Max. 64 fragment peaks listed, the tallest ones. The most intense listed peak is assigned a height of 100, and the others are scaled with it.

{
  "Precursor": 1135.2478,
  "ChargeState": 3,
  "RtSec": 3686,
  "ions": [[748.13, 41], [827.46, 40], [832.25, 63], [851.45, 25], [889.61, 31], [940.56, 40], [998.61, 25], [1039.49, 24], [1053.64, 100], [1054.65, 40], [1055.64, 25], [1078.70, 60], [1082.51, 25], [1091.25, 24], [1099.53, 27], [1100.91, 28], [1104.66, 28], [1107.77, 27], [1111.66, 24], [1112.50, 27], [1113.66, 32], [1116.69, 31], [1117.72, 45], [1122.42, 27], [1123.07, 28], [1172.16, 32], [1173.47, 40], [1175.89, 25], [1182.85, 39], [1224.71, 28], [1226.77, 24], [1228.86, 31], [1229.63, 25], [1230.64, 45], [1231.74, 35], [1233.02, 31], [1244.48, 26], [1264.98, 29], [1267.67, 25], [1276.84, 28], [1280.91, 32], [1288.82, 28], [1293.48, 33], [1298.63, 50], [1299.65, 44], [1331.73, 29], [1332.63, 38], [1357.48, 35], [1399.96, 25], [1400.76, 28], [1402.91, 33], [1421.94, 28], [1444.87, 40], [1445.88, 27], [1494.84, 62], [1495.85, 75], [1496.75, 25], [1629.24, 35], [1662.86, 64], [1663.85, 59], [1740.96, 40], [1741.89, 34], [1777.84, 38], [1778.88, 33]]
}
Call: DRDIDLVLIETTGLADPAPVAQTFFVDDEVK as its M+1 isotope (0.75); alternatively DRDIDLVLIETTGLADPAPVAQ[Deamidated]TFFVDDEVK (0.15)
Precursor neutral mass: 3402.722 Da (M+1 peak)
Peak labels under the best match:
748.13 y13++
827.46 b7
832.25 y15++
851.45 y7
889.61 y16++
940.56 b8
998.61 y8
1053.64 b9
1054.65 b9 isotope
1082.51 y9-NH3
1099.53 y9
1175.89 y22++
1267.67 b24-H2O++
1276.84 b24++
1288.82 y24++
1298.63 y11
1299.65 y11 isotope
1399.96 b26++
1494.84 y13
1629.24 b30++
1662.86 y15
1663.85 y15 isotope
1740.96 b16
1741.89 b16 isotope
1777.84 y16
1778.88 y16 isotope

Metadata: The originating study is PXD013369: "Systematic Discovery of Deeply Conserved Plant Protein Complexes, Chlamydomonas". Species: Chlamydomonas reinhardtii. The peptides come from proteins digested with trypsin. The technique used to fragment the peptides was CID. Fragment m/z values are accurate only to about 0.5.